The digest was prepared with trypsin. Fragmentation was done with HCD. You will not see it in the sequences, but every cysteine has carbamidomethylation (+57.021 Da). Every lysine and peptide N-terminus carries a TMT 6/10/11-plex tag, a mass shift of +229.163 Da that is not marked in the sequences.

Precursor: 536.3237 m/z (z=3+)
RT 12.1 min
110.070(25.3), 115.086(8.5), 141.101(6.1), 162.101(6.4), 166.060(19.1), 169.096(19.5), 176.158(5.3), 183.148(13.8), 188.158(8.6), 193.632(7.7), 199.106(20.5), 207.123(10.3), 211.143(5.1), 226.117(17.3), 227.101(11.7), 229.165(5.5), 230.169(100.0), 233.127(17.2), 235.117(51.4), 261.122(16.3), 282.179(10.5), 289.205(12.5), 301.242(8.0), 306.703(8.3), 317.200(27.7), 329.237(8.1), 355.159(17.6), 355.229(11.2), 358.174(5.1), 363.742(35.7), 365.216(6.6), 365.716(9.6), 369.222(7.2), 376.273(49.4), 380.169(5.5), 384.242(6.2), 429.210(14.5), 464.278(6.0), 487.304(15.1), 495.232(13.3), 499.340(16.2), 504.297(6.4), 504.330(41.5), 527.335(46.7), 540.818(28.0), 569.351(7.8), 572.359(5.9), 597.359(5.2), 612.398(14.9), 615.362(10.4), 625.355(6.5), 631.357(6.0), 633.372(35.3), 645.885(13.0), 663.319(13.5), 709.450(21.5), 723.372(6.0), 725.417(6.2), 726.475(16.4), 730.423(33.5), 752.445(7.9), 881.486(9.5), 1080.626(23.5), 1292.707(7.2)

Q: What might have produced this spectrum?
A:
* SPLPQEPPRK [99%]

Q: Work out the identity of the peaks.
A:
m/z 376.27: y1+
m/z 726.48: y4+
m/z 363.74: y4++
m/z 1080.63: y7+
m/z 540.82: y7++
m/z 597.36: y8++
m/z 645.89: y9++
m/z 317.20: b1+
m/z 527.34: b3+
m/z 752.45: b5+
m/z 881.49: b6+
m/z 612.40: y3-NH3+
m/z 306.70: y3-NH3++
m/z 709.45: y4-NH3+
m/z 355.23: y4-NH3++
m/z 289.21: a1+
m/z 499.34: a3+
m/z 355.16: int PQE
m/z 230.17: cleaved tag

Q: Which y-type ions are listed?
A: y1, y4, y7, y8 and y9.

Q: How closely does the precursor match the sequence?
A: Compared with the calculated m/z (536.3276), the error amounts to -7.2 ppm.

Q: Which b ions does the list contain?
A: b1, b3, b5 and b6.

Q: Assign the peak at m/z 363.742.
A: Ion: y4++. m/z: 363.742. Corresponds to the last 4 residues (PPRK), charge 2+.